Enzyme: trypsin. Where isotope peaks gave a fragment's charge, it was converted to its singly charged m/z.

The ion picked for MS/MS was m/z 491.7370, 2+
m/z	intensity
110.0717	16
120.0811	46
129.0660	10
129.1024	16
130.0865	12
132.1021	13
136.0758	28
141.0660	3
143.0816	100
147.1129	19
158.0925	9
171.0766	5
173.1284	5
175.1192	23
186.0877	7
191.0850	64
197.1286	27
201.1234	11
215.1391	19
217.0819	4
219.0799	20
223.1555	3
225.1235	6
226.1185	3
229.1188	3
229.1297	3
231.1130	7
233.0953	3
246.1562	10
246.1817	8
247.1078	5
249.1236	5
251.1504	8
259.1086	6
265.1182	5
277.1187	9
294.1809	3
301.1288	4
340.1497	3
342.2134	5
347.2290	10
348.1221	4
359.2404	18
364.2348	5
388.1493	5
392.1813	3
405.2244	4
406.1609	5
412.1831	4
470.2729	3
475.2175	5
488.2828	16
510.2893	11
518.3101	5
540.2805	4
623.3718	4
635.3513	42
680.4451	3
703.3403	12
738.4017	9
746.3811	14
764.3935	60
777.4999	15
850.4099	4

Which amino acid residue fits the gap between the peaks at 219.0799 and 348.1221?
The gap is 129.0422, which matches glutamate (E), residue mass 129.0426.

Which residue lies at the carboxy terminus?
The residue is arginine (R).

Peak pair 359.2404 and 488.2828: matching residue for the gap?
For a gap of 129.0424, the match is glutamate (E), with residue mass 129.0426.

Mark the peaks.
  175.12 y1 +R
  246.16 y2 +A
  359.24 y3 +L
  488.28 y4 +E
  635.35 y5 +F
  764.39 y6 +E
  219.08 b2 +SM
  348.12 b3 +E
  158.09 y1-NH3
  229.13 y2-NH3
  342.21 y3-NH3
  470.27 y4-H2O
  746.38 y6-H2O
  191.09 a2
  249.12 int EF-CO
  259.11 int EF-H2O
  277.12 int EF
  388.15 int EFE-H2O
  406.16 int EFE
  120.08 F immonium

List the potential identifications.
* SMEFELAR, 0.99

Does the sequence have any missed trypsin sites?
Missed cleavages: none.

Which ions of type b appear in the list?
b2 and b3.

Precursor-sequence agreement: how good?
The expected m/z is 491.7368, making the error +0.5 ppm.

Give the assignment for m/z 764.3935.
The identity of the m/z 764.3935 peak is y6: the last 6 residues (EFELAR), charge 1+.